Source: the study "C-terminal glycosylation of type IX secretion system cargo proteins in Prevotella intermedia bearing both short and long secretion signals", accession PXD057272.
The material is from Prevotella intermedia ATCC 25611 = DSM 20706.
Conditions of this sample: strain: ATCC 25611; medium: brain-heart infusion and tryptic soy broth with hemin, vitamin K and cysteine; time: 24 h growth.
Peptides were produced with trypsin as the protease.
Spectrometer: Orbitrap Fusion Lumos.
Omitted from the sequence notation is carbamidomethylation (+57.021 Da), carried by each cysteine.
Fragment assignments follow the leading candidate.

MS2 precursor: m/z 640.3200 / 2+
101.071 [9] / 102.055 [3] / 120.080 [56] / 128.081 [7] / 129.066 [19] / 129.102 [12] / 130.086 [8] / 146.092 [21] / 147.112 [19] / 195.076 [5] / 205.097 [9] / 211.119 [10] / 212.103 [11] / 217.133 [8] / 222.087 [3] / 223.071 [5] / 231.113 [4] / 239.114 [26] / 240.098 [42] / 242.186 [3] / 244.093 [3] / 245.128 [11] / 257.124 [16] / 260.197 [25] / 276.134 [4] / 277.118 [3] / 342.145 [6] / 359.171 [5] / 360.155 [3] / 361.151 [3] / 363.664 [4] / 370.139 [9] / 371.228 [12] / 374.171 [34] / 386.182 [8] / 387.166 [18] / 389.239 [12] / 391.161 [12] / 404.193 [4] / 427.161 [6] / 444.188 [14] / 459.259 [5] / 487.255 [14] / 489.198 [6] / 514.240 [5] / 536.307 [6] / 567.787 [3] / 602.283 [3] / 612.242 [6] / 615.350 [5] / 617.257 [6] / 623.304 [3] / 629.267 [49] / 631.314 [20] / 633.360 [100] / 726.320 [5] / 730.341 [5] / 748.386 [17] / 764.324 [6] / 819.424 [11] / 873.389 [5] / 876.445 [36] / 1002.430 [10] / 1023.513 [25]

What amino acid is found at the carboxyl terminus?
Lysine, i.e. K.

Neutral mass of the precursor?
1278.625 Da, the result of (m/z minus 1.00728) times 2.

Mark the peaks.
| m/z | ion |
|---|---|
| 101.071 | a1 |
| 102.055 | immonium E |
| 120.080 | immonium F |
| 129.066 | internal GA |
| 129.102 | y1-H2O |
| 130.086 | y1-NH3 |
| 147.112 | y1 |
| 205.097 | internal FG |
| 217.133 | internal PF-CO |
| 239.114 | b2-H2O |
| 240.098 | b2-NH3 |
| 242.186 | y2-H2O |
| 244.093 | internal GAD |
| 245.128 | internal PF |
| 257.124 | b2 |
| 260.197 | y2 |
| 276.134 | internal QF |
| 277.118 | internal FE |
| 360.155 | internal DPF |
| 371.228 | y3-H2O |
| 374.171 | internal PFE |
| 386.182 | b3-H2O |
| 387.166 | b3-NH3 |
| 389.239 | y3 |
| 391.161 | internal FGAD |
| 404.193 | b3 |
| 444.188 | b4-NH3 |
| 487.255 | internal PFEL |
| 489.198 | internal DPFE |
| 514.240 | b5-H2O |
| 536.307 | y4 |
| 615.350 | y5-H2O |
| 629.267 | b6-H2O |
| 631.314 | precursor-H2O 2+ |
| 633.360 | y5 |
| 726.320 | b7-H2O |
| 748.386 | y6 |
| 819.424 | y7 |
| 873.389 | b8-H2O |
| 876.445 | y8 |
| 1002.430 | b9-H2O |
| 1023.513 | y9 |

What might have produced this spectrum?
1. QQFGADPFELK - 99%

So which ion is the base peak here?
m/z 633.360, ion y5, the last 5 residues (PFELK), charge 1+.

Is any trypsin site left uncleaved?
No missed sites.

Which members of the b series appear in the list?
b2 and b3.